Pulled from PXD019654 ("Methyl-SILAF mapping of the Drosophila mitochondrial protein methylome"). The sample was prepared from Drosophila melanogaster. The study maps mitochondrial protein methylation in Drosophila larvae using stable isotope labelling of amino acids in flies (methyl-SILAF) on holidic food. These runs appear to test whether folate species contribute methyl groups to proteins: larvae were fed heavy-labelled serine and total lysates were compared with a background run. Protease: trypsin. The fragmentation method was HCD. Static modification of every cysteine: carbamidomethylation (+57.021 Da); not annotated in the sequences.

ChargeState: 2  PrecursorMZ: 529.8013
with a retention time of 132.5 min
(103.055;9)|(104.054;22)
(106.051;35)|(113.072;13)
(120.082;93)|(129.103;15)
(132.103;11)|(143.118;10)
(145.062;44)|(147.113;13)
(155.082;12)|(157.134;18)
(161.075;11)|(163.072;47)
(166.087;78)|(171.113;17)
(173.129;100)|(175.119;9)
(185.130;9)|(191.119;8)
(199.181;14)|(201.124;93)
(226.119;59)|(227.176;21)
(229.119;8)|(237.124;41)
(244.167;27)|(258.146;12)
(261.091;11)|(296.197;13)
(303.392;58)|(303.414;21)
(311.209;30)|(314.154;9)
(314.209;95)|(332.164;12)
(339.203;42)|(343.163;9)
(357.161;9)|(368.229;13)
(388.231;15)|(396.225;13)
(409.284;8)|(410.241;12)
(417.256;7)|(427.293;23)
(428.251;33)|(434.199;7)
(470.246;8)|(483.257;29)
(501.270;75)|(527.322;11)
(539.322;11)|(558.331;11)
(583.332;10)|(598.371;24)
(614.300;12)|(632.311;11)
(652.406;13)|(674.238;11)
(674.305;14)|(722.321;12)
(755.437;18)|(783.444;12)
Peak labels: 106.051 is y1 +S | 163.072 is y2 +G | 501.270 is y6 | 632.311 is y7 +M | 201.124 is b2 +SL | 314.209 is b3 +L | 427.293 is b4 +L | 558.331 is b5 +M | 783.444 is b8 +PGA | 145.062 is y2-H2O | 258.146 is y3-H2O | 483.257 is y6-H2O | 614.300 is y7-H2O | 296.197 is b3-H2O | 409.284 is b4-H2O | 173.129 is a2 | 143.118 is internal LG-CO | 155.082 is internal PG | 157.134 is internal AL-CO | 171.113 is internal LG | 185.130 is internal AL | 199.181 is internal LL-CO | 226.119 is internal PGA | 227.176 is internal LL | 339.203 is internal PGAL | 357.161 is internal MPGA | 396.225 is internal PGALG | 104.054 is immonium M
Sequence: SLLLMPGALGS
Estimated confidence: high, 99%
Runners-up: nothing close
Molecular formula: C47H83N11O14S | Error: +3.7 ppm | Explained intensity: 55% | Bonds covered: 7 of 10 | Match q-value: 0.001 | Measured neutral mass: 1057.588 Da | Cleavage: one end was not made by the enzyme | Order taken from the database: S1-L2, P6-A8